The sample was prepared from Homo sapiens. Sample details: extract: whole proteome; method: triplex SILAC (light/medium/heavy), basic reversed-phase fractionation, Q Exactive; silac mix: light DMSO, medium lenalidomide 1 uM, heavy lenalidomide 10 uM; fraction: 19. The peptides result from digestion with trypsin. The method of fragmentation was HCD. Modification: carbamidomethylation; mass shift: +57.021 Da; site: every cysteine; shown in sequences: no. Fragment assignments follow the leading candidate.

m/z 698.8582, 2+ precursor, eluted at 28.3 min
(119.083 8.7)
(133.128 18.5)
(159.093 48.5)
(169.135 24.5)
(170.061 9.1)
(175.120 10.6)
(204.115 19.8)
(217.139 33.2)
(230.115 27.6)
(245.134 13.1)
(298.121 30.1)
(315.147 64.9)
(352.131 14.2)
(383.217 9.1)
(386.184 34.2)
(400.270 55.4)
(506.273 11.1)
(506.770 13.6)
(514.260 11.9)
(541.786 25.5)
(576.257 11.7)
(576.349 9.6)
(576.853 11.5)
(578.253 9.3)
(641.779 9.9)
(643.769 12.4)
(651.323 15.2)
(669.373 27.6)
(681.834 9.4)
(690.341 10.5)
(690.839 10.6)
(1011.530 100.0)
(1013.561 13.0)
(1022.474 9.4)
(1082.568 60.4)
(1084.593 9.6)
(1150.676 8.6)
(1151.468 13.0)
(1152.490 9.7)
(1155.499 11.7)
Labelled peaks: imm. W (159.09) | y1 (175.12) | b2-NH3 (298.12) | b2 (315.15) | b3 (386.18) | y3 (400.27) | y10 2+ (506.27) | y10 2+ iso1 (506.77) | y11 2+ (541.79) | y6 (669.37) | precursor-NH3 2+ (690.34) | precursor-NH3 2+ iso1 (690.84) | y10 (1011.53) | y11 (1082.57)
Top candidate: WQAPSGTPGDPKR
Confidence: 90%
Also possible: none
Monoisotopic mass: 1395.6895 Da | Matched intensity: 59% | From protein: Stabilin-1 (STAB1, Q9NY15) | Residues: 495-507 | Protein's organism: Homo sapiens | Neutral mass: 1395.702 Da